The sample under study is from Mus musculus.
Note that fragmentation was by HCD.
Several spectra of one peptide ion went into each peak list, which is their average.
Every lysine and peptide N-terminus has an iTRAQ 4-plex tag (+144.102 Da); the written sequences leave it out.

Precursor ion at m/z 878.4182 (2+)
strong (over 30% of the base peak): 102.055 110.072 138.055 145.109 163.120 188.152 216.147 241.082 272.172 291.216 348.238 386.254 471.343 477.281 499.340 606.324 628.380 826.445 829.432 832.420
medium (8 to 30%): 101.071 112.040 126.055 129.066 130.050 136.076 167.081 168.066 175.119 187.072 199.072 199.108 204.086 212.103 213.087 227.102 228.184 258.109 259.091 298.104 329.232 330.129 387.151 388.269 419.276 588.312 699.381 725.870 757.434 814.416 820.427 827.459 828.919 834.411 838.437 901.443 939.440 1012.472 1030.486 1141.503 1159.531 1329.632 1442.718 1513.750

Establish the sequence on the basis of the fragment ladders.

A precursor at m/z 878.4182 with charge 2+ means a neutral mass of 1754.822 Da.

y ions in order from the C-terminus, measured from water plus a proton (19.018):
y1 291.216: +272.198 = K(+144.10)
y2 348.238: +57.022 = G
y3 477.281: +129.043 = E
y4 606.324: +129.043 = E
y6 832.420: +226.096 = a gap (could be E + P, in either order)
End of the y ladder to MH+: 923.41 = an unassigned stretch

Here is the b series, read from the N-terminus and starting from a proton (1.007):
b1 216.147: +215.140 = A with the terminal +144.10
b2 329.232: +113.085 = L/I
b3 386.254: +57.022 = G
b4 499.340: +113.086 = L/I
b5 628.380: +129.040 = E

b 628.380 plus y 832.420 differs from the neutral mass plus two protons by 296.04 = an unassigned stretch

The steps fix ALGLE[296.04 Da][226.096 Da]EEGK, where a mass stands for residues that they leave open. L is written for L/I.

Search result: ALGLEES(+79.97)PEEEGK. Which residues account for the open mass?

296.04: ES(+79.97), 296.041 by calculation
226.096: PE, 226.095 by calculation
Whole peptide: calculated 1754.822 Da, measured 1754.822.

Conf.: confident
Fragment ions:
829.432,p-H3PO4(2+)
386.254,b3
145.109,tag ion
348.238,y2
832.420,y6
291.216,y1
216.147,b1
241.082,internal-EE-H2O
628.380,b5
499.340,b4
188.152,a1
102.055,Imm-E
477.281,y3
826.445,b7-H3PO4
471.343,a4
606.324,y4
1030.486,y8-H3PO4
1329.632,y11-H3PO4
329.232,b2
259.091,internal-EE
227.102,internal-PE
901.443,y7-H3PO4
199.108,internal-PE-CO
1159.531,y9-H3PO4
187.072,internal-EG
827.459,b7-H3PO4+i
814.416,y6-H2O
588.312,y4-H2O
1442.718,y12-H3PO4